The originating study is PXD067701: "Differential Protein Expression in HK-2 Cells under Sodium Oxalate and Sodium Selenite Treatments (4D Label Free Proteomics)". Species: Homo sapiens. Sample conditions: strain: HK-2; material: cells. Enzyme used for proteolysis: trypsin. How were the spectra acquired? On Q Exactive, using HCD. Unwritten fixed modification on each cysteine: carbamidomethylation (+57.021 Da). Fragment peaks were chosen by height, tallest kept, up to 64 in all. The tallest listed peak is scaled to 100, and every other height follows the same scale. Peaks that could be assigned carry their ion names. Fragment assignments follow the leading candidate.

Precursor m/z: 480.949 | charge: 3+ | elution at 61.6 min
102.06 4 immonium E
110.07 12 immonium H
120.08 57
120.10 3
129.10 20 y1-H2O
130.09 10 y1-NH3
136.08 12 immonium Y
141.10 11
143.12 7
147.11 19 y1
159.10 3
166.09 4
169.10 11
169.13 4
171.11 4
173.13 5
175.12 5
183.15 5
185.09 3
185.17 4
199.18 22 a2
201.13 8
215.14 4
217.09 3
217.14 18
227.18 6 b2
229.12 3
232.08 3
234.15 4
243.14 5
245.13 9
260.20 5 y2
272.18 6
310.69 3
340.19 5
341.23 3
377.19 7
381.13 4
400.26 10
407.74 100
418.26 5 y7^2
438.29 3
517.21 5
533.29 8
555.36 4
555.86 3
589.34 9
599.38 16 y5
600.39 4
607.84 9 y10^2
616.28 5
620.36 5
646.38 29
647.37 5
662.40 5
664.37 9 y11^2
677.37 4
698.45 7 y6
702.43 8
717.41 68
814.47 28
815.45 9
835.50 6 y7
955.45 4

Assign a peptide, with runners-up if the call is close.
LLESYHVPELIK, probability 99%

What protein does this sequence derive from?
Leucine-rich PPR motif-containing protein, mitochondrial (LRPPRC, P42704), residues 629 to 640.

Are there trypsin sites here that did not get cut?
No missed cleavages.

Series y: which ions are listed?
y1, y2, y5, y6, y7, y10 and y11.

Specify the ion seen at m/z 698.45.
m/z 698.45 corresponds to y6, i.e. the last 6 residues (VPELIK), charge 1+.